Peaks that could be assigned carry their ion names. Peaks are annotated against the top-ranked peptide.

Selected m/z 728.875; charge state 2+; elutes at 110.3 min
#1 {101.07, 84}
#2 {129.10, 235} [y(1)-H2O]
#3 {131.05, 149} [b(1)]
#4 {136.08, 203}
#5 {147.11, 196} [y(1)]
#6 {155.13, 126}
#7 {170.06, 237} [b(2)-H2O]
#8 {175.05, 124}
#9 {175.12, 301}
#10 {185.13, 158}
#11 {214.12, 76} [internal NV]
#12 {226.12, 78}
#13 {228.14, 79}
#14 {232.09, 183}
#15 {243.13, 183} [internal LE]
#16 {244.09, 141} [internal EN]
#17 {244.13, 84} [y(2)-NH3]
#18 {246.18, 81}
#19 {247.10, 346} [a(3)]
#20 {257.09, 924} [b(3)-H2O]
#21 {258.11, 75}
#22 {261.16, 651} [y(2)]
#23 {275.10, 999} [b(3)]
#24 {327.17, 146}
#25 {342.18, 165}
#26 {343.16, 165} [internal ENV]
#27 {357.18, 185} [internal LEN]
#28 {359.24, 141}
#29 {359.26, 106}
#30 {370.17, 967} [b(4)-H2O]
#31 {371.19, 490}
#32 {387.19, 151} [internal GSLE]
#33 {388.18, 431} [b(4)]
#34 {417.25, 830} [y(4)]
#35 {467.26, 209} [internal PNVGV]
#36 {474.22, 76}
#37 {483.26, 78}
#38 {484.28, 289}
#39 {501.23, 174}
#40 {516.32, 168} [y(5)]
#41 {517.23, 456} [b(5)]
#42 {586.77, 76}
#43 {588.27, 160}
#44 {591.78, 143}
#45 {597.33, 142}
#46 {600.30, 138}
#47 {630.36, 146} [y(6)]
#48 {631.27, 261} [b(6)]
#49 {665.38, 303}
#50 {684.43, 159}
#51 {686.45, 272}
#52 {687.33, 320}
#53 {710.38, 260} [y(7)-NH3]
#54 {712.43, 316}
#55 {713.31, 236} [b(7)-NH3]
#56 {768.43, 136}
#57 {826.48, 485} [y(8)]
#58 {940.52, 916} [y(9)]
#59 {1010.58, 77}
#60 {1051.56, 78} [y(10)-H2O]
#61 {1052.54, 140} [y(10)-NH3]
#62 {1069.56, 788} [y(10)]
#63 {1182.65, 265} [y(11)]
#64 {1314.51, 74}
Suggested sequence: [Carbamyl]-SGSLENVPNVGVNK - confident, 99%
Formula: C60H101N19O23; Monoisotopic mass: 1455.7318 Da; Intensity explained: 67%; Bond coverage: 10 of 13; Protein's organism: Homo sapiens; Observed mass: 1455.735 Da; Order not fixed by the main ion series: G2-S3, V7-P8, G11-V12

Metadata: Sample organism: Homo sapiens. Sample details: material: cells; strain: 143B.TK- and its rho0 derivative (mixed); method: SILAC labelling, Q Exactive; silac mix: rho0 cells versus parental 143B.TK- cells. The peptides result from digestion with trypsin. MS2 fragmentation method: HCD.